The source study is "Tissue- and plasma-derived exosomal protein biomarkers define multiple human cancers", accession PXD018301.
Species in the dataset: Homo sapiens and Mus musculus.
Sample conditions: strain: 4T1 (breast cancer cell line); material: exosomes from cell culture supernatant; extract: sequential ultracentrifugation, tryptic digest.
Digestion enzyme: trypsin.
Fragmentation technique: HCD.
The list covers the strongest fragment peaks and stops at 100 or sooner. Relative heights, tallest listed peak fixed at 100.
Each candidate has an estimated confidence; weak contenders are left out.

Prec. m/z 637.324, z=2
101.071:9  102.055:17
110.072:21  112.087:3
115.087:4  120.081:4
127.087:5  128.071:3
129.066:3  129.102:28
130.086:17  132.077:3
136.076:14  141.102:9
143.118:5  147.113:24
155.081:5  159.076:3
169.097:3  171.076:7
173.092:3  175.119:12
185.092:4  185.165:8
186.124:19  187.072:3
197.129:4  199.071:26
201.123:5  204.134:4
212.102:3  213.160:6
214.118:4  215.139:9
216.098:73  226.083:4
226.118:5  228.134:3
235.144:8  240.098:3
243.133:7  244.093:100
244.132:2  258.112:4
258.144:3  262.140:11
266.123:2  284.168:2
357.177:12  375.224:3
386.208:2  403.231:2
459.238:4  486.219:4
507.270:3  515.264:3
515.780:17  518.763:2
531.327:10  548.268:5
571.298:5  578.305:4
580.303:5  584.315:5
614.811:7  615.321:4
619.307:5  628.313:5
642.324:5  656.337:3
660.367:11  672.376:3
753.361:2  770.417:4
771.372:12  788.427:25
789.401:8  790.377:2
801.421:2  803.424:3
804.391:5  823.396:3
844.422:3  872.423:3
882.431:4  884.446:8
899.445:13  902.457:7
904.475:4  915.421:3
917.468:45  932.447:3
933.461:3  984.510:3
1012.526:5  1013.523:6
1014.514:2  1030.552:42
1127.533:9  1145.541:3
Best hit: [Carbamidomethyl]-GEIEQERIDK
P(correct): 80%
Alternatives: [Carbamidomethyl]-GEIEQERLDK 5%
Interpreted peaks (first sequence):
m/z 147.11: y1
m/z 262.14: y2
m/z 375.22: y3
m/z 531.33: y4
m/z 660.37: y5
m/z 788.43: y6
m/z 917.47: y7
m/z 459.24: y7(2+)
m/z 1030.55: y8
m/z 515.78: y8(2+)
m/z 580.30: y9(2+)
m/z 244.09: b2
m/z 357.18: b3
m/z 486.22: b4
m/z 1127.53: b9
m/z 129.10: y1-H2O
m/z 130.09: y1-NH3
m/z 244.13: y2-H2O
m/z 770.42: y6-H2O
m/z 1013.52: y8-NH3
m/z 507.27: y8-NH3(2+)
m/z 571.30: y9-H2O(2+)
m/z 226.08: b2-H2O
m/z 216.10: a2
m/z 628.31: precursor-H2O(2+)
m/z 215.14: internal EI-CO
m/z 243.13: internal EI
m/z 101.07: imm Q
m/z 102.06: imm E
m/z 112.09: imm R-NH3